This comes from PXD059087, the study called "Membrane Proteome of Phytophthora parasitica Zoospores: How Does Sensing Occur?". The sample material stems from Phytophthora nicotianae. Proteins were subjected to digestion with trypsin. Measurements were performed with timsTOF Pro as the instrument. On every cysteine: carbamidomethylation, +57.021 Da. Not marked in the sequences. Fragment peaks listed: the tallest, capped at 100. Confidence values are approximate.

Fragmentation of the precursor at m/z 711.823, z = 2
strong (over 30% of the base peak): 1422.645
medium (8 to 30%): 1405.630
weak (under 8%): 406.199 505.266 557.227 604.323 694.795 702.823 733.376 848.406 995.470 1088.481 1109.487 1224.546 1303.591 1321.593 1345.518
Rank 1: TPDNFDEVVDGSK, near certain
PTMs: none
Explained intensity: 88%
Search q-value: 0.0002
Fragment annotation: 406.199 [y4] | 505.266 [y5] | 557.227 [b5-H2O] | 604.323 [y6] | 702.823 [prec-H2O++] | 733.376 [y7] | 848.406 [y8] | 995.470 [y9] | 1224.546 [y11] | 1303.591 [y12-H2O] | 1321.593 [y12] | 1422.645 [prec]